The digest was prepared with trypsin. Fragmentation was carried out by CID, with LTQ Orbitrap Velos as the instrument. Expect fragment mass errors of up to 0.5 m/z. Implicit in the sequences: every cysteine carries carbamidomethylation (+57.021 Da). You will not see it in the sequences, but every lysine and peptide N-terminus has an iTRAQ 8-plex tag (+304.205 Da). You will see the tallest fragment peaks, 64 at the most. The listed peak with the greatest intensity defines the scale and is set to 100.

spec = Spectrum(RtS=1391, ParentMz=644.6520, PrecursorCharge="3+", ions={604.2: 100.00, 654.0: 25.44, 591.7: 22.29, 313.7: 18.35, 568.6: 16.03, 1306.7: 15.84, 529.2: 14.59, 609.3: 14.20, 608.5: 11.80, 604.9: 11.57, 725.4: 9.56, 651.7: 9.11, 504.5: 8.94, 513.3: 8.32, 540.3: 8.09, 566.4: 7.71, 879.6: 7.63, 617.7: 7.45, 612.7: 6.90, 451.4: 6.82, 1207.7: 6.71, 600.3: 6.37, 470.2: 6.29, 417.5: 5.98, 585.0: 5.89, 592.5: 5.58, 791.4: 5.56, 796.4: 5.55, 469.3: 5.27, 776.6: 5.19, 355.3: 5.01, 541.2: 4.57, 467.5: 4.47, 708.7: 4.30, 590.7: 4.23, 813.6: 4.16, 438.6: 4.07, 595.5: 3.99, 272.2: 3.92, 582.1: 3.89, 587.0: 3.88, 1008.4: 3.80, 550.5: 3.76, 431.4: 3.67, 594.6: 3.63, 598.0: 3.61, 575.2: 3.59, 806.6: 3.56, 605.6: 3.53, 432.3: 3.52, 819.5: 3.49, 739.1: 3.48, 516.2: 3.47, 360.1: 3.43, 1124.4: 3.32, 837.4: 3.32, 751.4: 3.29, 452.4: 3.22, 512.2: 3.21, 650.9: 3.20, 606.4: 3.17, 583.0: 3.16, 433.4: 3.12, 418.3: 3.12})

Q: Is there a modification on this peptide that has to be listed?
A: Modifications to report: none.

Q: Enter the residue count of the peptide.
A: It has 14 residues.

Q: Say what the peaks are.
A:
- y2, 272.2
- y4, 529.2
- y5^2+, 313.7
- y6, 725.4
- y7, 796.4
- y10^2+, 591.7
- b4, 751.4
- b6, 1008.4
- b7^2+, 568.6
- b8, 1207.7
- b8^2+, 604.2
- b9, 1306.7
- b9^2+, 654.0
- y5-H2O, 608.5
- y5-NH3, 609.3

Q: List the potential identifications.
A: TSEEQEQAVPPCPR, 0.99

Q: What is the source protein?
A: Ribosome biogenesis protein BOP1 (Bop1, Q562C2, Rattus norvegicus), residues 82 to 95.